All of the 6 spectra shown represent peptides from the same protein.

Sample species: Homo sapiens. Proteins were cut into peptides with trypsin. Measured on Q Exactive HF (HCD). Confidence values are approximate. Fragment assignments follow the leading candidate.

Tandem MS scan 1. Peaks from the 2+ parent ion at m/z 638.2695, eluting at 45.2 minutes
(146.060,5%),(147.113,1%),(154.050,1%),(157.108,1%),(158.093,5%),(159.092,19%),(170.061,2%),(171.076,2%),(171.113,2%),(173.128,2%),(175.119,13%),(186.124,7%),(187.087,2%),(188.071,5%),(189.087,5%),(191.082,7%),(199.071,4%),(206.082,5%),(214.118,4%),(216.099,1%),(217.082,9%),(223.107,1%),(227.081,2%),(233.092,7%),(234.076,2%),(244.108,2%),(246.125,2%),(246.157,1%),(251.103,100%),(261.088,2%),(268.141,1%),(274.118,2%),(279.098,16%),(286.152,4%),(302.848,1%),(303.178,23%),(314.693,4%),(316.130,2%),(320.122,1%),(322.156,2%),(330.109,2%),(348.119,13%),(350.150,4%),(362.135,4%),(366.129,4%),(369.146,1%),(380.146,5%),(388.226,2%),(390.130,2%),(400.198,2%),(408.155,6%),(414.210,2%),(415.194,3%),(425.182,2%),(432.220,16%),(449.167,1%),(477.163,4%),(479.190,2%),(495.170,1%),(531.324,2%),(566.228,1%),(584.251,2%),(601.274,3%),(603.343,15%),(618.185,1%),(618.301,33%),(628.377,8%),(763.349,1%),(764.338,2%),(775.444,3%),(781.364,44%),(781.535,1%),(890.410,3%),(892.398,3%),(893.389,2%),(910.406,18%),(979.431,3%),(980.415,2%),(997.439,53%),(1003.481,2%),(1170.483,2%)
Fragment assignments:
y1-H2O	157.108
y1-NH3	158.093
imm. W	159.092
y1	175.119
int SE-CO	189.087
int SE-H2O	199.071
int SE	217.082
y2	246.157
a2	251.103
b2-H2O	261.088
b2	279.098
y3-NH3	286.152
y3	303.178
int WE	316.130
int YW-CO	322.156
b3-H2O	348.119
int YW	350.150
int YSE-H2O	362.135
b3	366.129
int YSE	380.146
y4-H2O	414.210
y4-NH3	415.194
y4	432.220
b4-H2O	477.163
int EYW	479.190
b4	495.170
int SEYW	566.228
y5-NH3	601.274
y5	618.301
y6-H2O	763.349
y6-NH3	764.338
y6	781.364
y7-H2O	892.398
y7	910.406
y8-H2O	979.431
y8-NH3	980.415
y8	997.439
Best match: DYSEYWEGAR (prob. 0.99)

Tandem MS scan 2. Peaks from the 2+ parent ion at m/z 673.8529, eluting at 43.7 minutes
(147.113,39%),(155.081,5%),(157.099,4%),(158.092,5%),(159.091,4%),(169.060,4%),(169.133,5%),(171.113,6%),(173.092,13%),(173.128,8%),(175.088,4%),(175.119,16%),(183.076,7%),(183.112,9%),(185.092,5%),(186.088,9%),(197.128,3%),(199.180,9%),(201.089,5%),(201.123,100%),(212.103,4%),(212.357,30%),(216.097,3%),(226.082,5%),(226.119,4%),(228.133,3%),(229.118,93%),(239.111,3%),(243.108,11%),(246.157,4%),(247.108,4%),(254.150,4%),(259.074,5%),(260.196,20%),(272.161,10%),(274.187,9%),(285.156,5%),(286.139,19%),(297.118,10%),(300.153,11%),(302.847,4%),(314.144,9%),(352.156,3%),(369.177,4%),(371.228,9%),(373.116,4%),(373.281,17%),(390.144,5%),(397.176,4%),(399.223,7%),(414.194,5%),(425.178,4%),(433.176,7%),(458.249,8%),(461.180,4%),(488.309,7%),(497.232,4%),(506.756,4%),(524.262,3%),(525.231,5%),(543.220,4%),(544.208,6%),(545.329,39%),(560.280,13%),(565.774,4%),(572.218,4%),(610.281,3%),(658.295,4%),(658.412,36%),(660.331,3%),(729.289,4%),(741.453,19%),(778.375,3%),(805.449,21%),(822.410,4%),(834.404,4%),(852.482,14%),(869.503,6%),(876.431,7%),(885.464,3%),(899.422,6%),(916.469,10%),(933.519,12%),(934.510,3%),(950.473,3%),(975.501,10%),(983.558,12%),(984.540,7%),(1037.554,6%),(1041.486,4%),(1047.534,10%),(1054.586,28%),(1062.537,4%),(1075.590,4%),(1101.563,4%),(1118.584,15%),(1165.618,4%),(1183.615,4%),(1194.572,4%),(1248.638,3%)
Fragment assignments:
y1	147.113
int AN-CO	158.092
int LG	171.113
int AN	186.088
a2	201.123
b2	229.118
int NQ	243.108
y2	260.196
a3	272.161
int LGD	286.139
b3	300.153
int ANQ	314.144
y3	373.281
int NQM(+15.99)	390.144
b4-NH3	397.176
int LGDL	399.223
b4	414.194
int M(+15.99)LGD	433.176
y8-H2O++	458.249
int ANQM(+15.99)	461.180
y4	488.309
b5-NH3	525.231
y5	545.329
y6	658.412
y7-CH4SO	741.453
y7	805.449
y8-CH4SO	869.503
y8-NH3	916.469
y10-CH4SO	1054.586
y10-NH3	1101.563
y10	1118.584
Best match: VEANQM(+15.99)LGDLIK (prob. 0.99)

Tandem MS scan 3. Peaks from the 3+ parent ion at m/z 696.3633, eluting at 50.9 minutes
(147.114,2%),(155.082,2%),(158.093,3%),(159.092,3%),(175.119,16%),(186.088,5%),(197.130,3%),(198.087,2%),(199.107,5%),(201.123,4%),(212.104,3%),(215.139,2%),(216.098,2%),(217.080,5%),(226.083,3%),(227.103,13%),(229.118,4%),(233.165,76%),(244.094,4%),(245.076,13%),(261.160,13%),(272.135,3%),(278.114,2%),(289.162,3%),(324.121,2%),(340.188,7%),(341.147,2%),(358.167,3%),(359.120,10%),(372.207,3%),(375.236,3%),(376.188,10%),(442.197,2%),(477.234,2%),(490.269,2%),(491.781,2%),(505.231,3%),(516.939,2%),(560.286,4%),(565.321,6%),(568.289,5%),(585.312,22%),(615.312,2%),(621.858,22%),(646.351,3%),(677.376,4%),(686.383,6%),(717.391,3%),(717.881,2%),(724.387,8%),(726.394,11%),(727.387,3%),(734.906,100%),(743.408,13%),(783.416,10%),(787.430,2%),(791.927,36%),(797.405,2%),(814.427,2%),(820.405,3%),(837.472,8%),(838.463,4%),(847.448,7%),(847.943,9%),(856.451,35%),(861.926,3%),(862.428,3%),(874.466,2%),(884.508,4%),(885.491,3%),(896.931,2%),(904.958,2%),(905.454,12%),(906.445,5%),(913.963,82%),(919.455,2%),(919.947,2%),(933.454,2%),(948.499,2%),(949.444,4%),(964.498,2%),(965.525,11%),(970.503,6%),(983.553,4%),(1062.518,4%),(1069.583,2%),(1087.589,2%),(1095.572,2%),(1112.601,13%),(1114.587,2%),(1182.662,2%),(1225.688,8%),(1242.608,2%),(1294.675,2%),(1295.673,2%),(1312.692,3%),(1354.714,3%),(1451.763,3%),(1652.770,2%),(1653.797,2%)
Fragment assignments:
y1-NH3	158.093
y1	175.119
int PE-CO	199.107
int ID-CO	201.123
int NP	212.104
int EN-CO	216.098
int EN-H2O	226.083
int PE	227.103
int ID	229.118
a2	233.165
int EN	244.094
int DE	245.076
b2	261.160
y2-NH3	272.135
y2	289.162
int PEL	340.188
int ENP	341.147
int DEN	359.120
b3	376.188
a4	477.234
y8++	491.781
b4	505.231
y9++	565.321
y5-NH3	568.289
y5	585.312
int PELFQ	615.312
y10++	621.858
y11-H2O++	677.376
y11++	686.383
y6-NH3	724.387
y12-NH3++	726.394
y12++	734.906
y13-NH3++	783.416
y13++	791.927
y7-NH3	837.472
y14-H2O++	847.448
y14-NH3++	847.943
y14++	856.451
y15-H2O++	904.958
y15-NH3++	905.454
y15++	913.963
y8-NH3	965.525
y16++	970.503
y9-NH3	1112.601
y10-NH3	1225.688
y11-NH3	1354.714
Best match: FIDENPELFQLRPAQNR (prob. 0.99)

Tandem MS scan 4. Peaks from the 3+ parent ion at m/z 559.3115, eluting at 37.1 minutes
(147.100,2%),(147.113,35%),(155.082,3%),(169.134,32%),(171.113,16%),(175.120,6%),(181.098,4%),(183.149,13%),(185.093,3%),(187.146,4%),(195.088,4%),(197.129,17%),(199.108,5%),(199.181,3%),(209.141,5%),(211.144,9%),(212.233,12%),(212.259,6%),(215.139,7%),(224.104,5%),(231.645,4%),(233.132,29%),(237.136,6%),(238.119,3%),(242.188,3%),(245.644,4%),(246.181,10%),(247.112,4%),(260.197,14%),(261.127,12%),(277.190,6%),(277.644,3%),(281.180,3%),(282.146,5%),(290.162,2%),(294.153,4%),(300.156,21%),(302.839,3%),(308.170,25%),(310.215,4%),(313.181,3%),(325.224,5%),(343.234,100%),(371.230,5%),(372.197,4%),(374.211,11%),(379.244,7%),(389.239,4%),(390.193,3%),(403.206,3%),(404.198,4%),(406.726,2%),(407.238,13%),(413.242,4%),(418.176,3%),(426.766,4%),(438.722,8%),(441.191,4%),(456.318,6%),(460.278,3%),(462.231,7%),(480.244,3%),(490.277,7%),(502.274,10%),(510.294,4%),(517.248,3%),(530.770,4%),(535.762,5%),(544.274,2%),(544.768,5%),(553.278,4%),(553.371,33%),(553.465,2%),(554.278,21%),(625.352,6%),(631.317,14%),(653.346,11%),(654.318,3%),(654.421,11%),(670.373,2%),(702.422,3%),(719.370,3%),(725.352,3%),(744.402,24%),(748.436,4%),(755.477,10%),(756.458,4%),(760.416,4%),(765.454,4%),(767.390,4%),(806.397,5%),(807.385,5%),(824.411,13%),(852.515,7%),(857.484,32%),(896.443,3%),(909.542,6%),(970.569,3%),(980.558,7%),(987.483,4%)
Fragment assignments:
y1	147.113
int GP	155.082
int PV-CO	169.134
b2	171.113
int PT-H2O	181.098
int PI-CO	183.149
int GH	195.088
int PV	197.129
int PT	199.108
int HV-CO	209.141
int PI	211.144
int HV	237.136
y2	246.181
int VM(+15.99)	247.112
y5++	277.190
b5++	277.644
int PTT-H2O	282.146
b3-H2O	290.162
int PTT	300.156
b3	308.170
int IPV	310.215
y3-H2O	325.224
y3	343.234
a4	379.244
b8-NH3++	404.198
b4	407.238
int TTPI	413.242
int M(+15.99)VNG	418.176
y8++	426.766
int GHVM(+15.99)	441.191
y4	456.318
b5-CH4SO	490.277
int PTTPI	510.294
b11-H2O++	553.278
y5	553.371
b5	554.278
a6	625.352
b6	653.346
y6	654.421
y14-H2O++	744.402
y7	755.477
b8-CH4SO	760.416
b7	767.390
b8-H2O	806.397
b8-NH3	807.385
b8	824.411
y8	852.515
y9	909.542
Best match: LGHVM(+15.99)VNGPTTPIPVK (prob. 0.99)

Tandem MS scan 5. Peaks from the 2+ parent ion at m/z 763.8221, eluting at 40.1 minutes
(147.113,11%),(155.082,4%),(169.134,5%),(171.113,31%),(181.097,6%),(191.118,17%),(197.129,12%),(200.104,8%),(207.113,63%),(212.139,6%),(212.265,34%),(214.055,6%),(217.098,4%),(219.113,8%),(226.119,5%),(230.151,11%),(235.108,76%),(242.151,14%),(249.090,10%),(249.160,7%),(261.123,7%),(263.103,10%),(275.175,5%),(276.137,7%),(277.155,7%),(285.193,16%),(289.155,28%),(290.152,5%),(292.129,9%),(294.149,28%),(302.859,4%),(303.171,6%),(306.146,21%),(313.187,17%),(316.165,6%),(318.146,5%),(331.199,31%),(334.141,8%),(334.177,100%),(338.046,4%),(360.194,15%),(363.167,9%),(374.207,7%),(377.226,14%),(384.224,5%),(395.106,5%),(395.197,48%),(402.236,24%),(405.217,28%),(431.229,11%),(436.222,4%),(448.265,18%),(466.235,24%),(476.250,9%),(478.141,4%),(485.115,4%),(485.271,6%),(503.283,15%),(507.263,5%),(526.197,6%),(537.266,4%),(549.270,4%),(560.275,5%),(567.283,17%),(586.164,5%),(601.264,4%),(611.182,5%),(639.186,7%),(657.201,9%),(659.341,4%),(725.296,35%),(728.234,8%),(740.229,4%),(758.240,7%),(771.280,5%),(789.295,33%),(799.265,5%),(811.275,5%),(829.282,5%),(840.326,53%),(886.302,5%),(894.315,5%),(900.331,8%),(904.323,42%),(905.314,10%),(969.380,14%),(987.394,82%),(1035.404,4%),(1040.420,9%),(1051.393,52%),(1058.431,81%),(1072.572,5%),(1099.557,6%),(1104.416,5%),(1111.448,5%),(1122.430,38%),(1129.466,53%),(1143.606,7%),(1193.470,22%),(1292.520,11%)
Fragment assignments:
y1	147.113
b2	171.113
y2-CH4SO	230.151
y2-H2O	276.137
int AAF	290.152
y2	294.149
int YAA	306.146
b3-H2O	316.165
y3-CH4SO	331.199
int AFD	334.141
b3	334.177
int C(+119.00)TA	395.106
y3	395.197
y4-CH4SO	402.236
b4	405.217
y4	466.235
b5	476.250
int FDC(+119.00)	485.115
y5-CH4SO	503.283
y8++	526.197
y5-H2O	549.270
y5	567.283
int FDC(+119.00)T	586.164
y6-CH4SO	725.296
y6-H2O	771.280
y6	789.295
y7-CH4SO	840.326
y7	904.323
y8-CH4SO	987.394
y8	1051.393
y9-CH4SO	1058.431
y9-H2O	1104.416
y9	1122.430
y10-CH4SO	1129.466
y10	1193.470
Best match: GLYAAFDC(+119.00)TATM(+15.99)K (prob. 0.90)

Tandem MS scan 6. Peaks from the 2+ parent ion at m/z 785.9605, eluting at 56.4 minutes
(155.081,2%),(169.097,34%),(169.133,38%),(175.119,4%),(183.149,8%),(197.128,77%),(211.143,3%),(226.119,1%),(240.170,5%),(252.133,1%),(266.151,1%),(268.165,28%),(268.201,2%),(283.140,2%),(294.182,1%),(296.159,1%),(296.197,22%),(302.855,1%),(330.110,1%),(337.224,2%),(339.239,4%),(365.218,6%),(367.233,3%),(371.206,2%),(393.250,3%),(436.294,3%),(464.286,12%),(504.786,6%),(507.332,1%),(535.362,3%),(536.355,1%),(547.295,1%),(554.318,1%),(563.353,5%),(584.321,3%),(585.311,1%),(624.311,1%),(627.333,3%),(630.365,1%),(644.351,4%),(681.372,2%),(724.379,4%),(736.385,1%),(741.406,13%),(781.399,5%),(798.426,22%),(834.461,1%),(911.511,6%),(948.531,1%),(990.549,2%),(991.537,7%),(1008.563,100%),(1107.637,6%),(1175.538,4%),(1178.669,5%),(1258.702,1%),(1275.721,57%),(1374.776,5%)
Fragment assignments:
int GP	155.081
int PA	169.097
a2	169.133
y1	175.119
int PI-CO	183.149
b2	197.128
int PI	211.143
int PAG	226.119
int GPP	252.133
int PPA	266.151
int VPA	268.165
a3	268.201
b3	296.197
int PAVP	365.218
int VVPA	367.233
b4	393.250
a5	436.294
b5	464.286
y10++	504.786
a6	535.362
y5	547.295
y11++	554.318
b6	563.353
y6	644.351
y7-NH3	724.379
y7	741.406
y8-NH3	781.399
y8	798.426
y9	911.511
y10-NH3	991.537
y10	1008.563
y11	1107.637
y12	1178.669
y13-NH3	1258.702
y13	1275.721
Best match: PVVPAVPIGPPPAGFR (prob. 0.99)

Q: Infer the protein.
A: Pyruvate carboxylase, mitochondrial (PC, P11498).

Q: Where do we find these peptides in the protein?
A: FIDENPELFQLRPAQNR (480-496), LGHVMVNGPTTPIPVK (504-519), PVVPAVPIGPPPAGFR (527-542), DYSEYWEGAR (833-842), GLYAAFDCTATMK (843-855), VEANQMLGDLIK (895-906).

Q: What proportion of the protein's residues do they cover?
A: The coverage comes to 84 of 1178 residues, or 7%.